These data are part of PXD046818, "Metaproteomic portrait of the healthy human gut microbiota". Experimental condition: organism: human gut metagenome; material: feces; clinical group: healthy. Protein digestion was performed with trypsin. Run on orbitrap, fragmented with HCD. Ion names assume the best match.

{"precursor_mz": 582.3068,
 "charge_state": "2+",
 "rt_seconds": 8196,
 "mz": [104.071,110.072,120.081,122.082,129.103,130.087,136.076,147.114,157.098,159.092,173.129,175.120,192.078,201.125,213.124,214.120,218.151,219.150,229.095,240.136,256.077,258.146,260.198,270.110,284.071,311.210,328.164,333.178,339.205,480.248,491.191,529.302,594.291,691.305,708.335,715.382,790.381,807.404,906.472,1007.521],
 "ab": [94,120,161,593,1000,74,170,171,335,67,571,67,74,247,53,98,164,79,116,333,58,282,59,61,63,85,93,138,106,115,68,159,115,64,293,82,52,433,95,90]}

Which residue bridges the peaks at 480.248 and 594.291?
Measured gap 114.043 versus residue mass 114.043: a match to asparagine (N).

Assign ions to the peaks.
immonium F (120.081); a2 (129.103); y1-NH3 (130.087); y1 (147.114); b2 (157.098); y2-NH3 (201.125); VN internal (214.120); y2 (218.151); NN internal (229.095); b3-H2O (240.136); b3 (258.146); VNN internal (328.164); y3 (333.178); b4-H2O (339.205); y4 (480.248); NNFD internal (491.191); y5 (594.291); y6-NH3 (691.305); y6 (708.335); y7-NH3 (790.381); y7 (807.404); y8 (906.472); y9 (1007.521)

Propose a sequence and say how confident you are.
GVTVVNNFDAK - 0.99

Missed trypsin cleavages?
No.